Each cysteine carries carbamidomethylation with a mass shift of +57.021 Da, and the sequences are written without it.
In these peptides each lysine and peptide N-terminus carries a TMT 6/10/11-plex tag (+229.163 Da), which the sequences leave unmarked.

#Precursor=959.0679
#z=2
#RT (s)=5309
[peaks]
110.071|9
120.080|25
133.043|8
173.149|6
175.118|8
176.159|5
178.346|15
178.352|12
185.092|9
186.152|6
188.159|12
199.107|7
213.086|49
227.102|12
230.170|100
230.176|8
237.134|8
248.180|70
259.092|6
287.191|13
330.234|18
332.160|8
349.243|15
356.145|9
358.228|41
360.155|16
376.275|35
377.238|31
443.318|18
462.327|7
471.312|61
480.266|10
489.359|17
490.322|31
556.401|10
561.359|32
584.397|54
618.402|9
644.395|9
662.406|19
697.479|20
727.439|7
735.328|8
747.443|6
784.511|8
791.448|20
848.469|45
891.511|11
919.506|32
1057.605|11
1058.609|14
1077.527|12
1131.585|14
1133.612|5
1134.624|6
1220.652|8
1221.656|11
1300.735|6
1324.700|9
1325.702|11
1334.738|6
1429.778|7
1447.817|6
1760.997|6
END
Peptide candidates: {"GALLLSSGELEELK": 0.99}
Chemical formula: C80[13C]8H151N17[15N]2O27 | Matched intensity: 39% | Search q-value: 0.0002 | From protein: Golgb1 protein (Golgb1, B2RWW2) | Stretches of unproven order: S7-E9
Ions assigned:
376.275  y1+ +K
489.359  y2+ +L
618.402  y3+ +E
747.443  y4+ +E
1220.652  y9+
287.191  b1+ +G
358.228  b2+ +A
471.312  b3+ +L
584.397  b4+ +L
697.479  b5+ +L
784.511  b6+ +S
1057.605  b9+ +SGE
330.234  a2+
443.318  a3+
556.401  a4+
230.170  whole tag
1221.656  y9+ iso1

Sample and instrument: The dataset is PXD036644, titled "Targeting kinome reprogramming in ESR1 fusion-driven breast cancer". The study's record names Homo sapiens and Mus musculus. Conditions of this sample: material: patient-derived xenograft tumor; clinical group: ER-positive breast cancer; fraction: 05. Proteins were digested with trypsin. Instrument: LTQ Orbitrap; fragmentation: HCD.